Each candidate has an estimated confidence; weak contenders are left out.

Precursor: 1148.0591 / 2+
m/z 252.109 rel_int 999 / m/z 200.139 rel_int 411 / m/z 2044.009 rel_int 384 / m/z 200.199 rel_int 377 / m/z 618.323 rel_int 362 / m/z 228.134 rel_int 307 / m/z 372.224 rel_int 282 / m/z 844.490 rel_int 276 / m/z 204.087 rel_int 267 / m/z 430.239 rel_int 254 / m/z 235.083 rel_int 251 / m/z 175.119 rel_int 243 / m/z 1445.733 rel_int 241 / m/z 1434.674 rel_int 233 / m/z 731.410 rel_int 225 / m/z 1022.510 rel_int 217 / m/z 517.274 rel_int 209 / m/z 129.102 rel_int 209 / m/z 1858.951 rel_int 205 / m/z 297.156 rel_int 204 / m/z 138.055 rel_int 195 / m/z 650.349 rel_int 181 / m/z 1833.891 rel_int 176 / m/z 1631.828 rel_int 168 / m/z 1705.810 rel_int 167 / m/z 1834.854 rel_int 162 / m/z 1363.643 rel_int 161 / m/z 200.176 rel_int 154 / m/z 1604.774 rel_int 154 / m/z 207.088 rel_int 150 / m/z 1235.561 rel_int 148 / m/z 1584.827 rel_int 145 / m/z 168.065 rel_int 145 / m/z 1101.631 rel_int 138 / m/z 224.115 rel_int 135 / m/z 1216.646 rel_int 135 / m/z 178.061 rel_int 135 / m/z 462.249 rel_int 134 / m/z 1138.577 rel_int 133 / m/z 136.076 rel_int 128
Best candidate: (+57.02)-GHPLGATGLAQC(+57.02)AELC(+57.02)WQLR, probability 30%; else GH(+57.02)PLGATGLAQC(+57.02)AELC(+57.02)WQLR, probability 10%
The fragments leave the site open.
Ion assignments for the leading candidate: 175.12 [y1 +R], 1235.56 [y9], 1363.64 [y10 +Q], 1434.67 [y11 +A], 1604.77 [y13 +GL], 1705.81 [y14 +T], 1833.89 [y16 +GA], 2044.01 [y18 +PL], 1022.51 [y18^2], 252.11 [b2 +(+57.02)-GH], 462.25 [b4 +PL], 224.12 [a2]

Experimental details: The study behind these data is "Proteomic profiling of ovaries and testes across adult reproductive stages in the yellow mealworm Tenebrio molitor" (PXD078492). The sample derives from Tenebrio molitor. Sample details: material: ovary; time: 1 days post-eclosion. Enzyme: trypsin. The peptide ions were fragmented by HCD; the mass spectrometer was Q Exactive HF.